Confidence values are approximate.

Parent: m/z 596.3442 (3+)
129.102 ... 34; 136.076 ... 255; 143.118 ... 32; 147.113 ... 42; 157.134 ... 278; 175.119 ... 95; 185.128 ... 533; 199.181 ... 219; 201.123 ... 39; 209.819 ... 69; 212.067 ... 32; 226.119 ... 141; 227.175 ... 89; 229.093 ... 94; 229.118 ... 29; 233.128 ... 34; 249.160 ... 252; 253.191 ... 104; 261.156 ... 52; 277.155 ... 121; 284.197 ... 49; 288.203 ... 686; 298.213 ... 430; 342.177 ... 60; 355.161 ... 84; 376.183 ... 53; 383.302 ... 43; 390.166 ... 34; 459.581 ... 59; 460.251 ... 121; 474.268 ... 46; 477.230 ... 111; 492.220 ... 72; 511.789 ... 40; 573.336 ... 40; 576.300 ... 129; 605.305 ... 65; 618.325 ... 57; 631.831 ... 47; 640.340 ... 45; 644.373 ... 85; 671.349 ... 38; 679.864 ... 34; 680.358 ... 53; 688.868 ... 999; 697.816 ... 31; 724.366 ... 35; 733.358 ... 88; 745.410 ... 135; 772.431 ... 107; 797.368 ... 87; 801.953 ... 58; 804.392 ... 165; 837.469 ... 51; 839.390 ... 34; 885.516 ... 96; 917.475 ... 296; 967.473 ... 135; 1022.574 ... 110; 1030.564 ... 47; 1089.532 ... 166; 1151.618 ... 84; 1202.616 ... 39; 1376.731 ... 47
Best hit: LALLPQEHLQALGN[+0.9840]LR
Certainty: almost certain, 99%
Could also be: nothing close
Modifications: deamidation on N14
Theoretical neutral mass: 1786.0101 Da
Explained intensity: 64%
Backbone bonds with an ion: 14 of 15
Taxon: Synechocystis sp.
Neutral mass: 1786.011 Da
Stretches of unproven order: G13-N14
Ion assignments: 157.134 is a2; 175.119 is y1; 185.128 is b2; 199.181 is internal-LL-CO; 201.123 is internal-N[+0.9840]L-CO; 226.119 is internal-PQ; 227.175 is internal-LL; 229.118 is internal-N[+0.9840]L; 288.203 is y2; 298.213 is b3; 355.161 is internal-PQE; 460.251 is y4; 492.220 is internal-PQEH; 511.789 is y9(2+); 573.336 is y5; 605.305 is internal-PQEHL; 631.831 is y11-NH3(2+); 640.340 is y11(2+); 644.373 is y6; 679.864 is y12-H2O(2+); 680.358 is y12-NH3(2+); 688.868 is y12(2+); 733.358 is internal-PQEHLQ; 745.410 is y13(2+); 772.431 is y7; 801.953 is y14(2+); 837.469 is y15(2+); 885.516 is y8; 1022.574 is y9; 1151.618 is y10; 1376.731 is y12

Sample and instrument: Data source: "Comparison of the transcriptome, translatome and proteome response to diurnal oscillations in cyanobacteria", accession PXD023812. The sample originates from Synechocystis sp. PCC 6803 substr. GT-I. Experimental condition: strain: PCC 6803 substrain GT-I; material: cells; medium: BG-11; setting: turbidostat photobioreactor, artificial day-night light regime, 7% CO2. For digestion, trypsin was used. Setup: Q Exactive HF, HCD.